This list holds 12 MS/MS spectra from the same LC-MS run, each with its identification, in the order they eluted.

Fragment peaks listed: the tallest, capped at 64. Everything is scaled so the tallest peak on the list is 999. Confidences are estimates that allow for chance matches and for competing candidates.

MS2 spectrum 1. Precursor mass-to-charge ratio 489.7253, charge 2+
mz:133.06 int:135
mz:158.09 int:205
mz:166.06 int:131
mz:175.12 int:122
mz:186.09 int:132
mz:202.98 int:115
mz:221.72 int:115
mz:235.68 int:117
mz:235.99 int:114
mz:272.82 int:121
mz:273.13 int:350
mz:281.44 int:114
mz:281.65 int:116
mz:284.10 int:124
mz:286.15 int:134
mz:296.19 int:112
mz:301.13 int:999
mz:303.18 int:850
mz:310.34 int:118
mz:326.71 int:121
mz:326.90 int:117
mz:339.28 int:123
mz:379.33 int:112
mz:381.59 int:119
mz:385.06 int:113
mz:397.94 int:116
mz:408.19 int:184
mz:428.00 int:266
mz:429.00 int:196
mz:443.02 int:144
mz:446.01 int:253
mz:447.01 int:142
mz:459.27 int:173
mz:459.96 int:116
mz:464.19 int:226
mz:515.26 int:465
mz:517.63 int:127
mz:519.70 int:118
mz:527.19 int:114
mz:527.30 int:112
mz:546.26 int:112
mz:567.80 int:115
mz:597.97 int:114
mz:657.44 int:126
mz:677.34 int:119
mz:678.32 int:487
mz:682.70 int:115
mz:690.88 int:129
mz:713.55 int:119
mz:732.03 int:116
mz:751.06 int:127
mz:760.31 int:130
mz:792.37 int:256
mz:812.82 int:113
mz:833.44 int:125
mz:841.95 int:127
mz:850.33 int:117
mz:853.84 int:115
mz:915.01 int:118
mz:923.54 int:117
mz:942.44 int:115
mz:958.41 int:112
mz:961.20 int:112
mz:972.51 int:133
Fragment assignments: 175.12 [y1 +R], 303.18 [y2 +Q], 515.26 [y4 +PD], 678.32 [y5 +Y], 408.19 [y6^2+ +H], 301.13 [b2 +YH], 464.19 [b3 +Y], 158.09 [y1-NH3], 286.15 [y2-NH3], 273.13 [a2]
Putative peptide: YHYPDQR
Certainty: firm
Cleavages seen: 5 of 6; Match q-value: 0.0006; From protein: Dynein axonemal assembly factor 10 (dnaaf10, A8J3F6); Measured neutral mass: 977.436 Da; Residues the ladder does not order: P4-D5

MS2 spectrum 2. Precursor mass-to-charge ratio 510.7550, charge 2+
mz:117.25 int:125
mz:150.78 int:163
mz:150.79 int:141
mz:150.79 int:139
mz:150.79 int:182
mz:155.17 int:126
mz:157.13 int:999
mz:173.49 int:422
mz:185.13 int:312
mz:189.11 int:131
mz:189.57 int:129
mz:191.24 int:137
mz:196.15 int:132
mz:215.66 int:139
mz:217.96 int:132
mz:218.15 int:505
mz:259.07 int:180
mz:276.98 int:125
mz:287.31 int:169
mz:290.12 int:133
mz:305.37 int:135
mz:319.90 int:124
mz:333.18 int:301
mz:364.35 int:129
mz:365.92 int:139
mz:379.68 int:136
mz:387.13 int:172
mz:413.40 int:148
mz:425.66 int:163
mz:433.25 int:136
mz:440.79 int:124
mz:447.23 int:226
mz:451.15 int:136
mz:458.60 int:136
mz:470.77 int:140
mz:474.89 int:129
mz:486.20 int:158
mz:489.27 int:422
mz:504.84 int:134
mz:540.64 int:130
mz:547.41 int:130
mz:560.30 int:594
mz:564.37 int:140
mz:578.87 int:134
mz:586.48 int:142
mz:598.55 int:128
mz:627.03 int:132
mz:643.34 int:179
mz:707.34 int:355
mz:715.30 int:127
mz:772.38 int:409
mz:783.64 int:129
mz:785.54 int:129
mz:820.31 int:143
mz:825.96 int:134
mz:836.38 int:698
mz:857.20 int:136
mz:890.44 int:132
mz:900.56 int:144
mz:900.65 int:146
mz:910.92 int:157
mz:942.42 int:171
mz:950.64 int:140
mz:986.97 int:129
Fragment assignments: 218.15 [y2 +AK], 333.18 [y3 +D], 489.27 [y5 +GV], 560.30 [y6 +A], 707.34 [y7 +M[+15.9949]], 836.38 [y8 +E], 185.13 [b2 +AL], 643.34 [y7-CH4SO], 772.38 [y8-CH4SO], 157.13 [a2]
Putative peptide: ALEM[+15.9949]AGVDAK
Certainty: firm
Cleavages seen: 6 of 9; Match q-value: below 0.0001; From protein: beta-ketoacyl-[acyl-carrier-protein] synthase III (CHLRE_04g216950v5, A0A2K3DTB8); Measured neutral mass: 1019.495 Da; Residues the ladder does not order: A1-L2, G6-V7, A9-K10

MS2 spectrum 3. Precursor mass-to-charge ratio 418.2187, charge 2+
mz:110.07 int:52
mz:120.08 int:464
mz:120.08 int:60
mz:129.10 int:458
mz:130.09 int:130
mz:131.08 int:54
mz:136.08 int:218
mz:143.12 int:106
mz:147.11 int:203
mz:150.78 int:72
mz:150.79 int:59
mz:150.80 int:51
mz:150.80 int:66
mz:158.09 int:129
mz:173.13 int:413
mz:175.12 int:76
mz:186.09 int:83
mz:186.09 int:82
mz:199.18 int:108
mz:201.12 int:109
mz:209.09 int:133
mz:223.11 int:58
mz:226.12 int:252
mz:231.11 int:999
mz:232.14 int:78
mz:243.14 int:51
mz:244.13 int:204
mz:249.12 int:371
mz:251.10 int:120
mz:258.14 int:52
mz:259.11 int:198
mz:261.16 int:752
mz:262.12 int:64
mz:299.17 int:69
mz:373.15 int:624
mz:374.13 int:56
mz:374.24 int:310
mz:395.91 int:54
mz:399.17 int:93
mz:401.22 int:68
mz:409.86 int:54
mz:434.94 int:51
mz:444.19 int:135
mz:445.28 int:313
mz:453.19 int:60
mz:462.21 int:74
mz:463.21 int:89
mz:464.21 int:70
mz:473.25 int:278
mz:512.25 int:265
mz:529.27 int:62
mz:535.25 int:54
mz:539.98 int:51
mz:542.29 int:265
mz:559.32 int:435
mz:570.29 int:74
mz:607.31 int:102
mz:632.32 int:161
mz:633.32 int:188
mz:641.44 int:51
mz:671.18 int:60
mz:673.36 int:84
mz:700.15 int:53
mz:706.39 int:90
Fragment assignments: 147.11 [y1 +K], 261.16 [y2 +N], 374.24 [y3 +L], 445.28 [y4 +A], 559.32 [y5 +N], 706.39 [y6 +F], 129.10 [y1-H2O], 130.09 [y1-NH3], 243.14 [y2-H2O], 244.13 [y2-NH3], 542.29 [y5-NH3], 259.11 [b2-H2O], 373.15 [b3-H2O], 374.13 [b3-NH3], 444.19 [b4-H2O], 249.12 [a2], 158.09 [internal NA-CO], 186.09 [internal NA], 262.12 [internal FN], 299.17 [internal NAL], 120.08 [immonium F]
Putative peptide: EFNALNK
Certainty: firm
Cleavages seen: 6 of 6; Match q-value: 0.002; From protein: serine--tRNA ligase (CHLRE_03g189400v5, A8IRT6); Measured neutral mass: 834.423 Da; Residues the ladder does not order: none

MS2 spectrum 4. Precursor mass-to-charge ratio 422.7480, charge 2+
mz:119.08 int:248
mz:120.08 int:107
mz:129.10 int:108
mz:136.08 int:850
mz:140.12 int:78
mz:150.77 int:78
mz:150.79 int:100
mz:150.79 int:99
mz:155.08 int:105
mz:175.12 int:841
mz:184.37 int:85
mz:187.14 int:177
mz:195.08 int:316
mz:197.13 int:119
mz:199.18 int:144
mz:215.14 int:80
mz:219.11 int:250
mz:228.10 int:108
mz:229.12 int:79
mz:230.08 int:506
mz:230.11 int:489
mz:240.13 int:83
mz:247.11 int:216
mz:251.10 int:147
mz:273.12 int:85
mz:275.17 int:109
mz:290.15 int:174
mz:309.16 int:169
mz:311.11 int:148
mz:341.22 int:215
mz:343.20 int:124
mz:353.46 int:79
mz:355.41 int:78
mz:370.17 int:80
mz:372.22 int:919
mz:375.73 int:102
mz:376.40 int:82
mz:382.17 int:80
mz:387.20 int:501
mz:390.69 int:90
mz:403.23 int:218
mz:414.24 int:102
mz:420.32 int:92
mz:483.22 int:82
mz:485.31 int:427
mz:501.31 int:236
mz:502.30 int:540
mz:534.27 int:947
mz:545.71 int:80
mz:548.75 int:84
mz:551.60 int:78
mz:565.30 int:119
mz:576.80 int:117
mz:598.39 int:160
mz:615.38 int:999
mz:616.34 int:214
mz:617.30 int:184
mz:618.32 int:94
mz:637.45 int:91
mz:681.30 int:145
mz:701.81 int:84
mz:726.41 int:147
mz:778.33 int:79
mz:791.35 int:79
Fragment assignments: 175.12 [y1 +R], 290.15 [y2 +D], 403.23 [y3 +L], 502.30 [y4 +V], 615.38 [y5 +L], 372.22 [y6^2+ +Q], 230.11 [b2 +TQ], 343.20 [b3 +L], 273.12 [y2-NH3], 726.41 [y6-NH3], 414.24 [precursor-NH3^2+], 341.22 [internal QLV]
Putative peptide: TQLVLDR
Certainty: firm
Cleavages seen: 6 of 6; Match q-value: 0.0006; From protein: Mg-protoporphyrin IX chelatase (CHLRE_12g510800v5, A8IKQ6); Measured neutral mass: 843.481 Da; Residues the ladder does not order: none

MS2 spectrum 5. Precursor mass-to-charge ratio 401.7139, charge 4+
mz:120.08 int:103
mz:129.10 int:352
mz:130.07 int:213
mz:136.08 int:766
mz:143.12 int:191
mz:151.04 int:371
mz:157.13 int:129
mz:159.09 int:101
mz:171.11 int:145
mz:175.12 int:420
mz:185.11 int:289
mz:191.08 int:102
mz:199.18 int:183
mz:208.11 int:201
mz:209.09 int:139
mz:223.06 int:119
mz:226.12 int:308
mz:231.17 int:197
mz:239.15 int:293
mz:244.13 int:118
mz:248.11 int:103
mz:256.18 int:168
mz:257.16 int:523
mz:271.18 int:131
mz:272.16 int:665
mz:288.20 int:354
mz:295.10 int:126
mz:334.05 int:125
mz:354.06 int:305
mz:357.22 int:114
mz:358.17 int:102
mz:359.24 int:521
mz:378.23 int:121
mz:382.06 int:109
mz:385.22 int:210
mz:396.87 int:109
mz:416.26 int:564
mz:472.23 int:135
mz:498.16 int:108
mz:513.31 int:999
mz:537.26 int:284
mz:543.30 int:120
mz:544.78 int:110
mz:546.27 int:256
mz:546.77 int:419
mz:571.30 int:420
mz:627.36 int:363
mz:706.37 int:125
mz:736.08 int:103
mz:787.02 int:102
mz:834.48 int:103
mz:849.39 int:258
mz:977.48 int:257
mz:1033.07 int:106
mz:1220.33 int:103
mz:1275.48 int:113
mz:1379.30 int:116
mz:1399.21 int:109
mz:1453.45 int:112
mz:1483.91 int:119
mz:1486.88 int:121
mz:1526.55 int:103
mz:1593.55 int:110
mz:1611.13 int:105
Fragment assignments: 175.12 [y1 +R], 288.20 [y2 +I], 359.24 [y3 +A], 416.26 [y4 +G], 513.31 [y5 +P], 257.16 [y5^2+], 627.36 [y6 +N], 378.23 [y7^2+ +K], 256.18 [b2 +VR], 385.22 [b3 +E], 571.30 [b4 +W], 849.39 [b6 +YD], 977.48 [b7 +K], 546.27 [b8^2+ +N], 396.87 [b9^3+ +P], 271.18 [y2-NH3], 239.15 [b2-NH3], 120.08 [b2-NH3^2+], 537.26 [b8-H2O^2+], 357.22 [a3], 543.30 [a4], 226.12 [internal PGA], 244.13 [internal DK], 358.17 [internal DKN], 472.23 [internal REW], 136.08 [immonium Y], 159.09 [immonium W]
Putative peptide: VREWYDKNPGAIR
Certainty: firm
Cleavages seen: 10 of 12; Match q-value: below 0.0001; From protein: Uncharacterized protein (CHLRE_14g630847v5, A8IUU3); Measured neutral mass: 1602.826 Da; Residues the ladder does not order: V1-R2, Y5-D6

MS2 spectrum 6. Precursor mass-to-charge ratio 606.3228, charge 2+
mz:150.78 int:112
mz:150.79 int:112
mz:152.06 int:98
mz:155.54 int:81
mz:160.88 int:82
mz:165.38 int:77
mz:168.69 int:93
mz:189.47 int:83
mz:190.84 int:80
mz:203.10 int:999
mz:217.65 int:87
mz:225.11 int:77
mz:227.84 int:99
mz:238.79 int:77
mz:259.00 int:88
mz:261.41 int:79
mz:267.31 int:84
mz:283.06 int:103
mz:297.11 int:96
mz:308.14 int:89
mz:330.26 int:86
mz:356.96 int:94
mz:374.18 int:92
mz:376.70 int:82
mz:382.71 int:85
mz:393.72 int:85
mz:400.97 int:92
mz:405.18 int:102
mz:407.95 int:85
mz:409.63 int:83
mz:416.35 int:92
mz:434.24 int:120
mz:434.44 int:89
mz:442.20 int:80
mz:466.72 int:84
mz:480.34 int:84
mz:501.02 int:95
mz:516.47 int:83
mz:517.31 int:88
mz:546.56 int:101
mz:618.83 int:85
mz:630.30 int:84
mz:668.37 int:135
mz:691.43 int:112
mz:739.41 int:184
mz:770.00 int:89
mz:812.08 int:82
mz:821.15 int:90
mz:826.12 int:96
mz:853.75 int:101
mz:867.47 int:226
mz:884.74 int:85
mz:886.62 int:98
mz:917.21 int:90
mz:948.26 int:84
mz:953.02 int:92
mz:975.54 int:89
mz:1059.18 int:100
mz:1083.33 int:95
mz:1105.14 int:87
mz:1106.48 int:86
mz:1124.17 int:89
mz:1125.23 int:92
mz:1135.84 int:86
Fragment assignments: 203.10 [y2 +PS], 668.37 [b8], 739.41 [b9 +A], 867.47 [b11 +AG]
Putative peptide: AALQAAAAAAGAAPS
Certainty: good
Cleavages seen: 4 of 14; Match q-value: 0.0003; From protein: Importin N-terminal domain-containing protein (CHLRE_12g490850v5, A0A2K3D245); Measured neutral mass: 1210.631 Da; Residues the ladder does not order: A1-A8, A10-G11, P14-S15

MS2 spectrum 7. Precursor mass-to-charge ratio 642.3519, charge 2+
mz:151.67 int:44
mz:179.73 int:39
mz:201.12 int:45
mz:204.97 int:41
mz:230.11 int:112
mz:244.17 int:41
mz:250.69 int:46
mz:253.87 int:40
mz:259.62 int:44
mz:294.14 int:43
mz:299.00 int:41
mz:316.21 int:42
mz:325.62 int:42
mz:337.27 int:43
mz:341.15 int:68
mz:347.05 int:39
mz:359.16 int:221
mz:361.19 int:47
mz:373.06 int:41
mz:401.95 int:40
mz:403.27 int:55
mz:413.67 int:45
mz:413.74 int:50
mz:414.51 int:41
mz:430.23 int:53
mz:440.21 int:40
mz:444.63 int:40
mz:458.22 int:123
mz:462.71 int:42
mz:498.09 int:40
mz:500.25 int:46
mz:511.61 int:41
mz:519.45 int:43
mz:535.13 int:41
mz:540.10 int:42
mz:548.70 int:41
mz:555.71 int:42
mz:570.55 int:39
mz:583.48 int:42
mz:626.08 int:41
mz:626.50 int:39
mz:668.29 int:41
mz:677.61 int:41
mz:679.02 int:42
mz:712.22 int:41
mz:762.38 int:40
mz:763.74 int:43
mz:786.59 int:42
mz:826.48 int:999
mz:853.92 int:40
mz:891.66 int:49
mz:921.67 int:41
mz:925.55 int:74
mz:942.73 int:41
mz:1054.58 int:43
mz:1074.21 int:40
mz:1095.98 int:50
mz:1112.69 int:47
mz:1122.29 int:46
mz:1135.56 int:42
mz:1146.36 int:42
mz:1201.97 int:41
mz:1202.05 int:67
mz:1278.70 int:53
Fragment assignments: 826.48 [y7], 413.74 [y7^2+], 925.55 [y8 +V], 1054.58 [y9 +E], 230.11 [b3 +TGA], 359.16 [b4 +E], 458.22 [b5 +V], 341.15 [b4-H2O], 440.21 [b5-H2O], 430.23 [a5]
Putative peptide: TGAEVPALEQLR
Certainty: good
Cleavages seen: 3 of 11; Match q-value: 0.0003; From protein: Thioredoxin domain-containing protein (CHLRE_02g094100v5, A8I9L1); Measured neutral mass: 1282.689 Da; Residues the ladder does not order: T1-A3, P6-R12

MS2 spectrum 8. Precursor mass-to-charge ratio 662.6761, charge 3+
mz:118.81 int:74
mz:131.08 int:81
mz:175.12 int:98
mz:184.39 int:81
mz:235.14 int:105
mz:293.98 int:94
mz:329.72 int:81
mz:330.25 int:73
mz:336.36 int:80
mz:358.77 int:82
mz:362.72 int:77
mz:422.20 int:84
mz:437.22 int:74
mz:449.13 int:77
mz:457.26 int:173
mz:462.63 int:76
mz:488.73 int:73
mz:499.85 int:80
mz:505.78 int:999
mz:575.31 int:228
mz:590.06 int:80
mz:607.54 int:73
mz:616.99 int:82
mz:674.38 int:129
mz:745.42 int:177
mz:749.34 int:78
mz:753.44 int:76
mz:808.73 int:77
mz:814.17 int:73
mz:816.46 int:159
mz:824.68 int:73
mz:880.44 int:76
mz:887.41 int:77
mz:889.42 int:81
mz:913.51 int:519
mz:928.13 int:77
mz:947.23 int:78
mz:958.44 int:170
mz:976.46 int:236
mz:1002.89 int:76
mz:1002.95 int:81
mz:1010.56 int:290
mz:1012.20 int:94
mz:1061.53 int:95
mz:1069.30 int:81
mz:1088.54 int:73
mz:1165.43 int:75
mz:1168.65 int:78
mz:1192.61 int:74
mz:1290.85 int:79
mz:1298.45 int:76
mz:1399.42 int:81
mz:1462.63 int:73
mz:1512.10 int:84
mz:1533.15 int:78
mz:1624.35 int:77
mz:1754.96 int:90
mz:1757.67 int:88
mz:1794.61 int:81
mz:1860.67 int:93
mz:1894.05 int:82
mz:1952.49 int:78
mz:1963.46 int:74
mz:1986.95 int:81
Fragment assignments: 175.12 [y1 +R], 575.31 [y5], 674.38 [y6 +V], 745.42 [y7 +A], 816.46 [y8 +A], 913.51 [y9 +P], 457.26 [y9^2+], 1010.56 [y10 +P], 505.78 [y10^2+], 976.46 [b9], 488.73 [b9^2+], 887.41 [b8-H2O], 958.44 [b9-H2O], 131.08 [a2]
Putative peptide: SAFTHLM[+15.9949]TAPPAAVTEAVR
Certainty: good
Cleavages seen: 7 of 18; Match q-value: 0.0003; From protein: Mannose-6-phosphate isomerase (CHLRE_02g147650v5, A0A2K3E3M9); Measured neutral mass: 1985.006 Da; Residues the ladder does not order: S1-A9, T15-V18

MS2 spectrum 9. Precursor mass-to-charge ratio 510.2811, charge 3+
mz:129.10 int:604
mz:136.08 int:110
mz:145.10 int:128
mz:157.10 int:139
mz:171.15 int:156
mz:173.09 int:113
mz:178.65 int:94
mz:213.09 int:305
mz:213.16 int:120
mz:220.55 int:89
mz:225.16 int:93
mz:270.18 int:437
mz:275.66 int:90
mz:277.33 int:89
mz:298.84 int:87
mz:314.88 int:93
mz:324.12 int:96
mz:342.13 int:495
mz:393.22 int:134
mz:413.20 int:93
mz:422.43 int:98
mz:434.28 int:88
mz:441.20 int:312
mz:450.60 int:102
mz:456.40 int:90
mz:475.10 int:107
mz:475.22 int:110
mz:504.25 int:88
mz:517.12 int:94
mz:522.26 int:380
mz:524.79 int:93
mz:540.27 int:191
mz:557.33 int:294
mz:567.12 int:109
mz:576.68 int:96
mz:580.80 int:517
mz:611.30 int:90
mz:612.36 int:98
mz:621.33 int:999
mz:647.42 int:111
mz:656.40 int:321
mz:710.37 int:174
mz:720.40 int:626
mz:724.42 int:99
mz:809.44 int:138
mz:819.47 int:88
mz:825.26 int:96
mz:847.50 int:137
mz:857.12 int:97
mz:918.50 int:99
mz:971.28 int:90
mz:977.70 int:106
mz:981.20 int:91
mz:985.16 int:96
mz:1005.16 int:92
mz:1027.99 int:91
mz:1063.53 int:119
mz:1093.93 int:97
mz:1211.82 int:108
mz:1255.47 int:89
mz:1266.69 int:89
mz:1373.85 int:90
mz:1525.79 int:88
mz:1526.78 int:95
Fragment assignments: 393.22 [y3 +M[+15.9949]VK], 522.26 [y4 +E], 621.33 [y5 +V], 720.40 [y6 +V], 819.47 [y7 +V], 1063.53 [y9 +DE], 580.80 [y10^2+ +P], 157.10 [b2 +GV], 270.18 [b3 +L], 710.37 [b7], 809.44 [b8 +V], 504.25 [y4-H2O], 557.33 [y5-CH4SO], 656.40 [y6-CH4SO], 129.10 [a2], 213.09 [internal PD], 213.16 [internal VL], 324.12 [internal PDE-H2O], 342.13 [internal PDE], 441.20 [internal VPDE], 475.22 [internal VVEM[+15.9949]], 540.27 [internal PDEVV]
Putative peptide: GVLVPDEVVVEM[+15.9949]VK
Certainty: firm
Cleavages seen: 9 of 13; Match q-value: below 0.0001; From protein: adenylate kinase (CHLRE_12g494850v5, A8JDN2); Measured neutral mass: 1527.821 Da; Residues the ladder does not order: G1-V2, D6-E7, M12-K14

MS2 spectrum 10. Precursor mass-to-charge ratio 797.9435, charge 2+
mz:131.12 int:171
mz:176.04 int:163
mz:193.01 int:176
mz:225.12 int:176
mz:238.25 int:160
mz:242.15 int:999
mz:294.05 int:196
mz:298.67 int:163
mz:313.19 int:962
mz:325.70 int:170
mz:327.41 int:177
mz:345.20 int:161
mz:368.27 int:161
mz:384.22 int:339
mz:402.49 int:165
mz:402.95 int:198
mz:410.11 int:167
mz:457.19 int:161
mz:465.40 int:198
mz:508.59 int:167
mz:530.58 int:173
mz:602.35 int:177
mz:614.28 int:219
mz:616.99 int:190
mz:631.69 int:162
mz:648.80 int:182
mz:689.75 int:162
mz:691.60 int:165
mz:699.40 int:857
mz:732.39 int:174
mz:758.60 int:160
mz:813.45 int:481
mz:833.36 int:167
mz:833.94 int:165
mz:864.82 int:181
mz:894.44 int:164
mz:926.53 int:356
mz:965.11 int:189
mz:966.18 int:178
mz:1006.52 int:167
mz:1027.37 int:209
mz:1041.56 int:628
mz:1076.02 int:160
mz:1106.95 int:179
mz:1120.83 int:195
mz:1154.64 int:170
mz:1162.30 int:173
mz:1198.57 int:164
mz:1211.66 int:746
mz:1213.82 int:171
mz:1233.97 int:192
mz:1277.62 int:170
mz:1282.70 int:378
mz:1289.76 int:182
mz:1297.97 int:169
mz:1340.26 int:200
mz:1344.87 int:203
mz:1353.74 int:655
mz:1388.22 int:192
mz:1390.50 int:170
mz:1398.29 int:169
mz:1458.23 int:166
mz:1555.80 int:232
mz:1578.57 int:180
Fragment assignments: 602.35 [y6], 699.40 [y7 +P], 813.45 [y8 +N], 926.53 [y9 +L], 1041.56 [y10 +D], 1154.64 [y11 +L], 1211.66 [y12 +G], 1282.70 [y13 +A], 1353.74 [y14 +A], 242.15 [b2 +LQ], 313.19 [b3 +A], 384.22 [b4 +A], 732.39 [y15-H2O^2+], 225.12 [b2-NH3]
Putative peptide: LQAAGLDLNPEGGLVK
Certainty: firm
Cleavages seen: 9 of 15; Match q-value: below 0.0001; From protein: 2-oxoadipate dioxygenase/decarboxylase (CHLRE_07g342800v5, A0A2K3DKL5); Measured neutral mass: 1593.872 Da; Residues the ladder does not order: L1-Q2, E11-K16

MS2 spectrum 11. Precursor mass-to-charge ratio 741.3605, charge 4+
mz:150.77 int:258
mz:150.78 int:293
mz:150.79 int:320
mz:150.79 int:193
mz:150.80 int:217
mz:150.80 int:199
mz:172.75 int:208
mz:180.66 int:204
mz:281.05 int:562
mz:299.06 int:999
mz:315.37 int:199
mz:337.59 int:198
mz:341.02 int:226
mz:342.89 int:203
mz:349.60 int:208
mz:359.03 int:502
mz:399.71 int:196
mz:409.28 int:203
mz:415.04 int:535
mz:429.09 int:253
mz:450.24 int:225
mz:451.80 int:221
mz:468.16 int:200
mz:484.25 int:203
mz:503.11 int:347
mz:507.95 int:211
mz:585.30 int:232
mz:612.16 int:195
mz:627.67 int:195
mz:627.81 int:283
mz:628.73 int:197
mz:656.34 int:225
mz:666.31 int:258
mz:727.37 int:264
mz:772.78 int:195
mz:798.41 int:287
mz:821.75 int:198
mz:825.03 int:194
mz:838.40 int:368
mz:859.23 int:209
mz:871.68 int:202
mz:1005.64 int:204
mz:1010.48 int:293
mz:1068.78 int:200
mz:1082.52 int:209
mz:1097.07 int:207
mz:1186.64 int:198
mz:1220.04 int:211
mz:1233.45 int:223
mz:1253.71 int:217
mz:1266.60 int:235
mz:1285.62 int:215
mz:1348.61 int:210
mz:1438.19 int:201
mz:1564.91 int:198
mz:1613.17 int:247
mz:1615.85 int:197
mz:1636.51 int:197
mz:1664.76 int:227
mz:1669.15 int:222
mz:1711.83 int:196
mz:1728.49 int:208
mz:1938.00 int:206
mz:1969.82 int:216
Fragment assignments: 450.24 [y4], 666.31 [y6 +TD], 838.40 [y8 +TA], 1010.48 [y10 +TA], 1266.60 [y13 +GQA], 484.25 [b6], 585.30 [b7 +T], 656.34 [b8 +A], 727.37 [b9 +A], 798.41 [b10 +A]
Putative peptide: AAAAQATAAAAGAQEAASAAAGQATATATDAMTK
Certainty: good
Cleavages seen: 10 of 33; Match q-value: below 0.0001; From protein: ADP-ribosylglycohydrolase (CHLRE_11g477950v5, A0A2K3D8I0); Measured neutral mass: 2961.413 Da; Residues the ladder does not order: A1-A6, A11-A21, G22-A24, T25-A26, T27-A28, T29-D30, A31-K34

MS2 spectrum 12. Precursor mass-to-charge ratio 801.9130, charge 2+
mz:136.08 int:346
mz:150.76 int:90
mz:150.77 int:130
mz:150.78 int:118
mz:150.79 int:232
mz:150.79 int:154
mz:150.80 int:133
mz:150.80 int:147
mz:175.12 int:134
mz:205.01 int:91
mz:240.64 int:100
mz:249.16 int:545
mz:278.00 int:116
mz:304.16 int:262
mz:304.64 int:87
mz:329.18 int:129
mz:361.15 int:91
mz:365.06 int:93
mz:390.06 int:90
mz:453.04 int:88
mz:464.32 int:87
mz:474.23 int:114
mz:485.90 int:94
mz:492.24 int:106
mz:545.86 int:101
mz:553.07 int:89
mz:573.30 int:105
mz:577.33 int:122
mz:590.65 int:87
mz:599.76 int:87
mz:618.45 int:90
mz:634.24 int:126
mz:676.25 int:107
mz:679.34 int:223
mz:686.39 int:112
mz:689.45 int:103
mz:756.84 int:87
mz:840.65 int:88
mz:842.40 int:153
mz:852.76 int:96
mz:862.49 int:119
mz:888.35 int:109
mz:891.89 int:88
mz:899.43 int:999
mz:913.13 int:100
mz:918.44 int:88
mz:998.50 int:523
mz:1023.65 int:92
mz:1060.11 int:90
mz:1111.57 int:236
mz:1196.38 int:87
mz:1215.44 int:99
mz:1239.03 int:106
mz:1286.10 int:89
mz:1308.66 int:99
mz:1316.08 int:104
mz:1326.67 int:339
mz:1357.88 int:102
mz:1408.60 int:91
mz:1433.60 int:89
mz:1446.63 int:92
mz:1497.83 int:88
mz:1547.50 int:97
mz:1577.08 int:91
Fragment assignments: 175.12 [y1 +R], 304.16 [y2 +E], 679.34 [y5 +FLD], 842.40 [y6 +Y], 899.43 [y7 +G], 998.50 [y8 +V], 1111.57 [y9 +L], 1326.67 [y12 +GGT], 492.24 [b5], 1308.66 [y12-H2O], 474.23 [b5-H2O], 686.39 [b7-H2O], 249.16 [a2], 329.18 [internal GGTL], 136.08 [immonium Y]
Putative peptide: LYGGTLVGYFLDER
Certainty: firm
Cleavages seen: 8 of 13; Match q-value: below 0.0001; Measured neutral mass: 1601.811 Da; Residues the ladder does not order: L1-Y2, G3-T5, F10-D12

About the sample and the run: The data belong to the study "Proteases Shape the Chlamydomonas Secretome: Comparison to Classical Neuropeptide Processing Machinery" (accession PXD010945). The specimen is from Chlamydomonas reinhardtii. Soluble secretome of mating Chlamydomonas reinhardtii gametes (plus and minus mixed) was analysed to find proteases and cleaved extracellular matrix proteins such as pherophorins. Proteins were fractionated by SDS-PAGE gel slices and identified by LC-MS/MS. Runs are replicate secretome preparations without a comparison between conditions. Conditions of this sample: material: soluble secretome of mating gametes; extract: SDS-PAGE gel slice, tryptic digest. Proteins were digested with trypsin. Which instrument? Orbitrap Fusion.